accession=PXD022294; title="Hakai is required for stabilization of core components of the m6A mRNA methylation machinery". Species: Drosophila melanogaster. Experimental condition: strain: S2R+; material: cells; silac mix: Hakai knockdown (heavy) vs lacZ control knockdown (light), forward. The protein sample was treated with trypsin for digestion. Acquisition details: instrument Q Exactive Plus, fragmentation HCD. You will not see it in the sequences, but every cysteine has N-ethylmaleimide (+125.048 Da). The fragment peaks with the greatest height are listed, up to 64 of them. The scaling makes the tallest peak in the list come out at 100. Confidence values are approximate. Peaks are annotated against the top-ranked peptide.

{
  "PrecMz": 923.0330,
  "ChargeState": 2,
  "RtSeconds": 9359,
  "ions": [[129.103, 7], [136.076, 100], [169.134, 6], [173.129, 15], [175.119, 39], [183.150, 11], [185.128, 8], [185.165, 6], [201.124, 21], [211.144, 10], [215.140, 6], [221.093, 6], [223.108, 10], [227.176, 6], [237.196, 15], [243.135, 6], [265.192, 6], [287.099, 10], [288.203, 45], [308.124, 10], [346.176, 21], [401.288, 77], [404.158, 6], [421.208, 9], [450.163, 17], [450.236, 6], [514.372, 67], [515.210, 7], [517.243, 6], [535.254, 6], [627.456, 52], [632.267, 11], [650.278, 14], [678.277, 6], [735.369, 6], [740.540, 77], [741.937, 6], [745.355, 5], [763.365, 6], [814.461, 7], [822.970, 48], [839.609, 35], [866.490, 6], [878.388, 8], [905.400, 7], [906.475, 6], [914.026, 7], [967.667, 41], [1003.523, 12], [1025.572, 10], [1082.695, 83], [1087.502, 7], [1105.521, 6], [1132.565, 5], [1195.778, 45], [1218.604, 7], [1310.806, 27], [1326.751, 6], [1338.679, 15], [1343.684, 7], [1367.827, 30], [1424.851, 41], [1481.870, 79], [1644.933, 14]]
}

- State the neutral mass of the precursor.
  Neutral mass = 2 × (m/z − 1.00728) = 1844.051 Da.

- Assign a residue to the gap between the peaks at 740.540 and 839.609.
  It works out to 99.069, which fits valine (V) (residue mass 99.068).

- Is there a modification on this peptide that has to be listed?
  No modification to report.

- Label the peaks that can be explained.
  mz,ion
136.076,immonium Y
173.129,a2+
175.119,y1+
201.124,b2+
221.093,int. YG
227.176,int. LL
287.099,int. GGGD
288.203,y2+
308.124,int. SYG
346.176,b3-H2O+
401.288,y3+
421.208,b4+
514.372,y4+
517.243,b6-H2O+
535.254,b6+
627.456,y5+
632.267,b7-H2O+
650.278,b7+
735.369,a8+
740.540,y6+
745.355,b8-H2O+
763.365,b8+
814.461,y15-NH3++
822.970,y15++
839.609,y7+
866.490,y16++
878.388,b9+
914.026,p-H2O++
967.667,y8+
1082.695,y9+
1087.502,b11-H2O+
1105.521,b11+
1195.778,y10+
1218.604,b12+
1310.806,y11+
1367.827,y12+
1424.851,y13+
1481.870,y14+
1644.933,y15+

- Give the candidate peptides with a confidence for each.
  LSYGGGDLDQVLLLLLR
Estimated confidence: 0.99